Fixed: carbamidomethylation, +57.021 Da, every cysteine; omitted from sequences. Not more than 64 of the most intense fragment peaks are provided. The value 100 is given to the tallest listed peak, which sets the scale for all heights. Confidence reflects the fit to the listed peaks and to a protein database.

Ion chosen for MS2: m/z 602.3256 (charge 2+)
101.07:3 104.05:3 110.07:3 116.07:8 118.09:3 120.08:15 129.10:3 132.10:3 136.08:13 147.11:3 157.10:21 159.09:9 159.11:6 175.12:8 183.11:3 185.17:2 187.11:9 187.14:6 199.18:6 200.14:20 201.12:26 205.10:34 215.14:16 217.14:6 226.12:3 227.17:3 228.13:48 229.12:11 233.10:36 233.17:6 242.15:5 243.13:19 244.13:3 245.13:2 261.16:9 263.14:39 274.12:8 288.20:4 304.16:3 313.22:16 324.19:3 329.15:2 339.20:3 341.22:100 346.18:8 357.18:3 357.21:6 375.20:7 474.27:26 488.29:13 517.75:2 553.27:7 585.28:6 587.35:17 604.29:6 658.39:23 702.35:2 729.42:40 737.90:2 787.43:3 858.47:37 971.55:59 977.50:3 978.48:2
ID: TMLEAALGLER 0.99
Mods: none; Theoretical neutral mass: 1202.6329 Da; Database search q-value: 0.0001; From protein: Clathrin heavy chain 1 (CLTC, Q00610); Location: 1301-1311; Species: Homo sapiens; Neutral mass: 1202.637 Da; Peptide ends: one end was not made by the enzyme
Assignments:
m/z 104.05: Imm-M
m/z 175.12: y1
m/z 205.10: a2
m/z 233.10: b2
m/z 242.15: internal ALG
m/z 304.16: y2
m/z 346.18: b3
m/z 474.27: y4
m/z 587.35: y5
m/z 658.39: y6
m/z 729.42: y7
m/z 858.47: y8
m/z 971.55: y9

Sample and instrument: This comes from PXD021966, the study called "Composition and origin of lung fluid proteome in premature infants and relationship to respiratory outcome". The biological source of the sample is Homo sapiens. Global proteomics of tracheal aspirate and plasma from intubated extremely premature infants with lung injury, to find the composition and origin of lung fluid proteins and candidate biomarkers of later respiratory outcome. This deposit contains tracheal aspirate and plasma runs from different infants. Conditions of this sample: material: tracheal aspirate; clinical group: intubated premature infant with lung injury. Enzyme: trypsin. Instrument used: Q Exactive. Fragmentation used: HCD.